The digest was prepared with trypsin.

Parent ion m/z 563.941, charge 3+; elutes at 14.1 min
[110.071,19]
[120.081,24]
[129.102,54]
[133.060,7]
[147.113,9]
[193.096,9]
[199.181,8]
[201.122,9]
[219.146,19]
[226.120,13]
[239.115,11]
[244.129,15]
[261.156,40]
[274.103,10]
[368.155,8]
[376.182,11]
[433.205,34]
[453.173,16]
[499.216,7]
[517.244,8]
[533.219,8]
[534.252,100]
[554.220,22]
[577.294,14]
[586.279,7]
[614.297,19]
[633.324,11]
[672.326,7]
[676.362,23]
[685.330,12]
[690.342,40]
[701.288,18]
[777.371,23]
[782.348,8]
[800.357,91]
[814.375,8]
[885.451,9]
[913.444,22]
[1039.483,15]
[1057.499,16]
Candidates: {"VFTHEADLSGVTGDNK": "very strong"}
Modifications: none
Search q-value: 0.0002
Measured neutral mass: 1688.801 Da
Explained peaks:
- y1, 147.113
- y2, 261.156
- y3, 376.182
- y4, 433.205
- y5, 534.252
- y6, 633.324
- y7, 690.342
- y8, 777.371
- b5, 614.297
- b6, 685.330
- b7, 800.357
- b8, 913.444
- b10, 1057.499
- y1-H2O, 129.102
- y2-NH3, 244.129
- y7-H2O, 672.326
- b7-H2O, 782.348
- b10-H2O, 1039.483
- a2, 219.146
- a8, 885.451
- LS internal, 201.122
- TH internal, 239.115
- TGD internal, 274.103
- THE internal, 368.155
- HEAD internal, 453.173
- immonium H, 110.071
- immonium F, 120.081